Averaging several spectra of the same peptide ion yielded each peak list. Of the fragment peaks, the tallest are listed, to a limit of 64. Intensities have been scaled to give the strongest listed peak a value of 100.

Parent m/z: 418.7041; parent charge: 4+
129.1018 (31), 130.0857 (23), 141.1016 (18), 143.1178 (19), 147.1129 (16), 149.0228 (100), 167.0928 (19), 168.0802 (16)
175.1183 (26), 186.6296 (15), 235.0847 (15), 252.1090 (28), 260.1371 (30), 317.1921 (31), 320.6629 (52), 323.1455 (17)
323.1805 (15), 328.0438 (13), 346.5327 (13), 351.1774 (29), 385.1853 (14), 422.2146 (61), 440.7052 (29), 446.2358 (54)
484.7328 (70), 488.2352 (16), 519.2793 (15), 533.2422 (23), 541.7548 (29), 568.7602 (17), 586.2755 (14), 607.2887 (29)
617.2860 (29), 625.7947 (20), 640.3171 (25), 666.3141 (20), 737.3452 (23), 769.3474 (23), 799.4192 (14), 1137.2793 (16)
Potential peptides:
  VNHAPANAQEH[+57.0215]EAAR (98%)
Modifications: carbamidomethylation on H11
Elemental formula: C68H106N26O24
Monoisotopic mass: 1670.7873 Da
Bond coverage: 10 of 14
Protein: Cell division protein ZipA (zipA, P77173)
Location: 71-85
Protein's organism: Escherichia coli
Fragment assignments:
175.1183  y1+
252.1090  int. NH
260.1371  b5++
317.1921  y3+
320.6629  y5++
323.1455  int. NHA
323.1805  a3+
351.1774  b3+
385.1853  y6++
422.2146  b4+
440.7052  y7-NH3++
446.2358  y4+
484.7328  y8++
519.2793  b5+
533.2422  y9-NH3++
541.7548  y9++
568.7602  y10-NH3++
617.2860  y11-NH3++
625.7947  y11++
640.3171  y5+
769.3474  y6+

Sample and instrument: Sample organism: Escherichia coli. Fragmentation technique: HCD.